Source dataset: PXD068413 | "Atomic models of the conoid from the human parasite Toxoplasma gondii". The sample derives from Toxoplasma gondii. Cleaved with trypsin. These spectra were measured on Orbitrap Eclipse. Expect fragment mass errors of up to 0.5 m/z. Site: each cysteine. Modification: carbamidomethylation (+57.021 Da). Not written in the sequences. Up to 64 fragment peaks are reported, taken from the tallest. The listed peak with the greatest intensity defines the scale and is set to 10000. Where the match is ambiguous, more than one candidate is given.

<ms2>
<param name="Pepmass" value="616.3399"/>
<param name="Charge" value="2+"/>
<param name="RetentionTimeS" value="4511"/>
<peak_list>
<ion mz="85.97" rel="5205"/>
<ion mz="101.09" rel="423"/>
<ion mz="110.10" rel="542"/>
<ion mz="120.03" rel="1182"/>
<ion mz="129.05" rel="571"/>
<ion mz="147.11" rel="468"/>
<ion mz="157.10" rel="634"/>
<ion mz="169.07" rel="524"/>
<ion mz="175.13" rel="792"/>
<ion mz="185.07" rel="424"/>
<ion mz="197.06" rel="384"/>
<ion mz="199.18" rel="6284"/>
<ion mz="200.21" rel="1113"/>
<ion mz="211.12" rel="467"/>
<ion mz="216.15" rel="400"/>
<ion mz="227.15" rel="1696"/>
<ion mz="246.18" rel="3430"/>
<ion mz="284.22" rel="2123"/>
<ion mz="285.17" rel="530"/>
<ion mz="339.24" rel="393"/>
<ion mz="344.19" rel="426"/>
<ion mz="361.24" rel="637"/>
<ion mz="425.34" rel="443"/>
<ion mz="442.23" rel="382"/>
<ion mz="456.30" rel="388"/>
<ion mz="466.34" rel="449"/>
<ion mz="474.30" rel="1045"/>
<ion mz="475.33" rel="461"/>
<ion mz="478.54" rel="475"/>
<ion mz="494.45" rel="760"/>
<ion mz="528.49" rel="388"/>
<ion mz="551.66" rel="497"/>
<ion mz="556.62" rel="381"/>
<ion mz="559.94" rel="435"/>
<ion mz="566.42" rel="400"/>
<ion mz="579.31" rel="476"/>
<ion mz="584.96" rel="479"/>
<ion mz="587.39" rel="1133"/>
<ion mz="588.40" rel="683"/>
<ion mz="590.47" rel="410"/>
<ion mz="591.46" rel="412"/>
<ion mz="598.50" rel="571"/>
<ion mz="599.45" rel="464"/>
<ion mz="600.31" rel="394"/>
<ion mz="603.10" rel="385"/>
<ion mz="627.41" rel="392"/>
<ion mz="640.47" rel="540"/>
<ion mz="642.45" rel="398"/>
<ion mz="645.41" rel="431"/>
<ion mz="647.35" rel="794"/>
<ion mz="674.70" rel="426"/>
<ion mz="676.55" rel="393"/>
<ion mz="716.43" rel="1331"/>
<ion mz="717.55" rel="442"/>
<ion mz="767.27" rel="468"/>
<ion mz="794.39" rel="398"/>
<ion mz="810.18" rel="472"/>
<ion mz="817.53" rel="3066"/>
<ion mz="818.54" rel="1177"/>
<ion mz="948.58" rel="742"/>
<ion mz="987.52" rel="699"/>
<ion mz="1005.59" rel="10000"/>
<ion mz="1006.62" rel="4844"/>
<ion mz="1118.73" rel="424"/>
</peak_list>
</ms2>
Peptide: LIGMTELIDAR (99%)
Mods: none | Theoretical neutral mass: 1230.6642 Da | Precursor mass error: +0.8 ppm | Share of listed intensity explained: 63% | Bonds covered: 10 of 10 | Source protein: Uncharacterized protein (TGME49_257300, S8GBP5) | Order not shown by the fragments: none
Interpreted peaks: 1005.59 y9 | 199.18 a2 | 1006.62 y9+i | 246.18 y2 | 817.53 y7 | 284.22 b3 | 227.15 b2 | 716.43 y6 | 818.54 y7+i | 587.39 y5 | 474.30 y4 | 175.13 y1 | 948.58 y8 | 987.52 y9-H2O | 361.24 y3 | 157.10 y1-H2O | 717.55 y6+i | 559.94 y10(2+) | 645.41 b6 | 344.19 y3-NH3 | 1118.73 y10 | 627.41 b6-H2O | 456.30 y4-H2O